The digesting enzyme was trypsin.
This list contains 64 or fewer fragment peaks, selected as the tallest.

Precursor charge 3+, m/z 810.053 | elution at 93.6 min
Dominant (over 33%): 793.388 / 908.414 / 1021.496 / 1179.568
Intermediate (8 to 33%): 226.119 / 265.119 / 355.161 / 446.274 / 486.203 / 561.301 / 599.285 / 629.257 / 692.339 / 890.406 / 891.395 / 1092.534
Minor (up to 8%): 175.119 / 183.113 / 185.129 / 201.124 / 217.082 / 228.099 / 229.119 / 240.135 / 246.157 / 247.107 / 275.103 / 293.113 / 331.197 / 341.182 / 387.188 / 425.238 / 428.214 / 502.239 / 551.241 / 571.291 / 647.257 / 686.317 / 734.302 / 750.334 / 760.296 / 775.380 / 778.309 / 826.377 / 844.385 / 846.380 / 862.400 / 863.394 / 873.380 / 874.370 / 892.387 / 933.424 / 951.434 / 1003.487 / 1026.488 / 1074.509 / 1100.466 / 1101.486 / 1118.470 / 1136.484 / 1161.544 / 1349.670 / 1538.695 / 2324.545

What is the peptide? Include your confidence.
EYPQEMISTGISAIDTMN[Deamidated]SIAR (prob. 99%)

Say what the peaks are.
175.119 is y1 | 246.157 is y2 | 446.274 is y4 | 561.301 is y5 | 692.339 is y6 | 793.388 is y7 | 908.414 is y8 | 1021.496 is y9 | 1092.534 is y10 | 1179.568 is y11 | 1349.670 is y13 | 293.113 is b2 | 778.309 is b6 | 891.395 is b7 | 1136.484 is b10 | 775.380 is y7-H2O | 890.406 is y8-H2O | 1003.487 is y9-H2O | 1161.544 is y11-H2O | 275.103 is b2-H2O | 629.257 is b5-H2O | 760.296 is b6-H2O | 873.380 is b7-H2O | 874.370 is b7-NH3 | 1118.470 is b10-H2O | 265.119 is a2 | 863.394 is a7 | 183.113 is internal IS-H2O | 185.129 is internal AI | 201.124 is internal IS | 217.082 is internal DT | 226.119 is internal PQ | 229.119 is internal ID | 355.161 is internal PQE | 387.188 is internal SAID | 486.203 is internal PQEM | 599.285 is internal PQEMI | 686.317 is internal PQEMIS

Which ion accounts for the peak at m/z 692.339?
Ion: y6. m/z: 692.339. Corresponds to the last 6 residues (MNSIAR), charge 1+.

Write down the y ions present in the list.
y1, y2, y4, y5, y6, y7, y8, y9, y10, y11 and y13.

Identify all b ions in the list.
b2, b6, b7 and b10.

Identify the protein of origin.
Vacuolar proton pump subunit B (SMACR_06242, A0A8S8ZRD6), residues 135 to 156.